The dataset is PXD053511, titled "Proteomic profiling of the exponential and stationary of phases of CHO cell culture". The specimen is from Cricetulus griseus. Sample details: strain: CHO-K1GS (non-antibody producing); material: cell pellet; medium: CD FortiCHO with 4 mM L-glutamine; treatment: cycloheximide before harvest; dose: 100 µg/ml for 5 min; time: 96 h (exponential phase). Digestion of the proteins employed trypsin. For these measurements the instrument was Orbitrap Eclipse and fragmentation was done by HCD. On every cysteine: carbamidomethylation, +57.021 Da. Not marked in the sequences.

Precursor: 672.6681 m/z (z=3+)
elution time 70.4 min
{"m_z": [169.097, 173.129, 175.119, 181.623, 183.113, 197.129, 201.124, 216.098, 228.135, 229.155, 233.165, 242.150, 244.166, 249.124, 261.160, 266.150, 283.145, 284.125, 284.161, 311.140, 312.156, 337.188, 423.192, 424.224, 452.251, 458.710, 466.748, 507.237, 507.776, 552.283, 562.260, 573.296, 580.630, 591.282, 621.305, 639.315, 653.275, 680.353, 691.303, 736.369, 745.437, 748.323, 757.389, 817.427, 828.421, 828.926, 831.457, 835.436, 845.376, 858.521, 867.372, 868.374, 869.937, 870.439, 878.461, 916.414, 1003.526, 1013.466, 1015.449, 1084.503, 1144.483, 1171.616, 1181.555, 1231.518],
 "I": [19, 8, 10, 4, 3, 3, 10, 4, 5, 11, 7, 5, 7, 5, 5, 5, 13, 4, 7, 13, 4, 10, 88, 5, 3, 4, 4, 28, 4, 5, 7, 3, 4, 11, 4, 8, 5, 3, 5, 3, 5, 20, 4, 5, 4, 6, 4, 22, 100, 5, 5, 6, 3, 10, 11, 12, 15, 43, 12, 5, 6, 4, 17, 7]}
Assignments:
- 175.119: y1
- 562.260: y5
- 691.303: y6
- 748.323: y7
- 845.376: y8
- 423.192: y8^2
- 916.414: y9
- 458.710: y9^2
- 1013.466: y10
- 507.237: y10^2
- 1084.503: y11
- 1181.555: y12
- 591.282: y12^2
- 311.140: b2
- 424.224: b3
- 552.283: b4
- 639.315: b5
- 736.369: b6
- 835.436: b7
- 1003.526: b9
- 1171.616: b11
- 216.098: y4-NH3^2
- 621.305: b5-H2O
- 817.427: b7-H2O
- 283.145: a2
- 169.097: internal PA
- 197.129: internal PV
- 242.150: internal LQ
- 266.150: internal PAP
- 284.125: internal PGE
- 284.161: internal SPV
- 337.188: internal PAPA
Assignment: FYLQSPVPAPAPGENTGDR
Conf.: 0.99
Lower-ranked matches: none
Elemental formula: C90H134N24O29; Calculated monoisotopic mass: 2014.9749 Da; Mass error: +3.8 ppm; Neutral mass: 2014.982 Da; Residues the ladder does not order: F1-Y2, N15-D18